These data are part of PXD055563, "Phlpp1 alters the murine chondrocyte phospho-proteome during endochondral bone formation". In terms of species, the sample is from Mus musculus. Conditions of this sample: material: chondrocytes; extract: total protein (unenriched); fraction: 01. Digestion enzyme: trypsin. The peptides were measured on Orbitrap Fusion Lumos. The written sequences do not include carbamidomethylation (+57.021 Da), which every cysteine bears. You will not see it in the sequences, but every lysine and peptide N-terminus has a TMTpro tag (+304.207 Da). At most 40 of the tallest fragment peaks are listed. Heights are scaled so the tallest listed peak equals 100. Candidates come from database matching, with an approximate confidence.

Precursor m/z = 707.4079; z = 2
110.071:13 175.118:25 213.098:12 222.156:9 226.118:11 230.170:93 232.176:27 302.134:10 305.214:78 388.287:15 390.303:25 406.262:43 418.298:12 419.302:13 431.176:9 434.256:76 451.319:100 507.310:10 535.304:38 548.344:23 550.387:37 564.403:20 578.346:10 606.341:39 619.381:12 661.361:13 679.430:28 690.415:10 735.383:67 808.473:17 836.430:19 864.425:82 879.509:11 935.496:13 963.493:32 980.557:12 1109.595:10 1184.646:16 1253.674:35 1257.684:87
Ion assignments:
451.319: y1+
564.403: y2+
808.473: y4+
879.509: y5+
980.557: y6+
434.256: b1+
535.304: b2+
606.341: b3+
963.493: b6+
406.262: a1+
507.310: a2+
578.346: a3+
935.496: a6+
305.214: whole tag
Best candidate: ETADELK [70%]; alternatively ETAEDLK [25%]
The order of two neighbouring residues is in doubt.
Measured neutral mass: 1412.801 Da